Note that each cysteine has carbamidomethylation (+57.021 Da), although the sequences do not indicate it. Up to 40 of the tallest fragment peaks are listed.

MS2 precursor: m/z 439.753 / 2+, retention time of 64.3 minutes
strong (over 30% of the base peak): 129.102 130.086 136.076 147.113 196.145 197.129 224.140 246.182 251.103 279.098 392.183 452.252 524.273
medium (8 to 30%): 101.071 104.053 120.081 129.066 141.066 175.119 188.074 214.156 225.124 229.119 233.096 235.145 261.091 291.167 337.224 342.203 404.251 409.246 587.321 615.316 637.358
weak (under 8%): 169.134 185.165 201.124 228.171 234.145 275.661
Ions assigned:
| m/z | ion |
|---|---|
| 147.11 | y1 +K |
| 246.18 | y2 +V |
| 409.25 | y3 +Y |
| 524.27 | y4 +D |
| 637.36 | y5 +I |
| 129.10 | y1-18 |
| 130.09 | y1-17 |
| 228.17 | y2-18 |
| 224.14 | b2-18 |
| 225.12 | b2-17 |
| 337.22 | b3-18 |
| 452.25 | b4-18 |
| 615.32 | b5-18 |
| 101.07 | a1 |
| 214.16 | a2 |
| 201.12 | internal-ID-28 |
| 229.12 | internal-ID |
| 251.10 | internal-DY-28 |
| 279.10 | internal-DY |
| 342.20 | internal-LID |
| 392.18 | internal-IDY |
| 136.08 | immonium Y |
Best match: QLIDYVK [99%]
Molecular formula: C41H67N9O12 | Theoretical neutral mass: 877.4909 Da | Precursor neutral mass: 877.491 Da | Order not fixed by the main ion series: Q1-L2

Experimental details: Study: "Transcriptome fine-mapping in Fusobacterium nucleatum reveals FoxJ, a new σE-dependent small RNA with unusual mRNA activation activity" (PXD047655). Sample species: Fusobacterium nucleatum subsp. nucleatum ATCC 23726. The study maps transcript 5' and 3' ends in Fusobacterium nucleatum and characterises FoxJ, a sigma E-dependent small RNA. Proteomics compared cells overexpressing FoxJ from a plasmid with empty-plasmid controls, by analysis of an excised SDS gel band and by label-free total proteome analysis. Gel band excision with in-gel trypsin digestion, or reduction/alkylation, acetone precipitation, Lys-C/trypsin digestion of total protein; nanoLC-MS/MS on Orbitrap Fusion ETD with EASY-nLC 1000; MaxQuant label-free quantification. Sample details: strain: ATCC 23726; material: cells; genome: NZ_CP028109.1. The protein sample was treated with trypsin for digestion. Setup: Orbitrap Fusion, HCD.